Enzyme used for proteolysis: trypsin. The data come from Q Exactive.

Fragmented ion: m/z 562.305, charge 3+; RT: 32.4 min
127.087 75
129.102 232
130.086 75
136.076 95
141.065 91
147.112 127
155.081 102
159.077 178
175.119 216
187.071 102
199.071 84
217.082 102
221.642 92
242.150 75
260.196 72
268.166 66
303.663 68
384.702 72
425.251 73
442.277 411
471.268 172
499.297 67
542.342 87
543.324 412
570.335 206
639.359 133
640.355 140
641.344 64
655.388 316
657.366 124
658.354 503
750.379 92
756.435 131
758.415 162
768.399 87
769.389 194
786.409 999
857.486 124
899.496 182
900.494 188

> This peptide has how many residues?
A total of 15 residues.

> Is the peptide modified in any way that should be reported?
None.

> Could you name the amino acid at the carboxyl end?
Arginine, i.e. R.

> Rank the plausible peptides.
RLNSVSELQDTPAVR
Confidence: high

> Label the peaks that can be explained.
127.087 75 b2-NH3^2
129.102 232 ?
130.086 75 ?
136.076 95 ?
141.065 91 ?
147.112 127 ?
155.081 102 ?
159.077 178 ?
175.119 216 y1
187.071 102 ?
199.071 84 internal SE-H2O
217.082 102 internal SE
221.642 92 y4^2
242.150 75 internal LQ
260.196 72 ?
268.166 66 internal PAV
303.663 68 ?
384.702 72 b7-H2O^2
425.251 73 y4-NH3
442.277 411 y4
471.268 172 b4
499.297 67 ?
542.342 87 a5
543.324 412 y5
570.335 206 b5
639.359 133 b6-H2O
640.355 140 ?
641.344 64 ?
655.388 316 ?
657.366 124 b6
658.354 503 y6
750.379 92 ?
756.435 131 ?
758.415 162 a7
768.399 87 b7-H2O
769.389 194 b7-NH3
786.409 999 b7
857.486 124 ?
899.496 182 b8
900.494 188 b8 isotope

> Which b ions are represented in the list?
b4, b5, b6, b7 and b8.

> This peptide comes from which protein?
Large ribosomal subunit protein uL30 (rpmD, A0A081V0W8, Burkholderia cepacia), residues 32 to 46; it is shared, with other genes numbering 1.

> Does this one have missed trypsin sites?
Cleavage was missed after R1, for a total of 1.

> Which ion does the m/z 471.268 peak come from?
The ion b4 gives the peak at m/z 471.268; it corresponds to the first 4 residues (RLNS), charge 1+.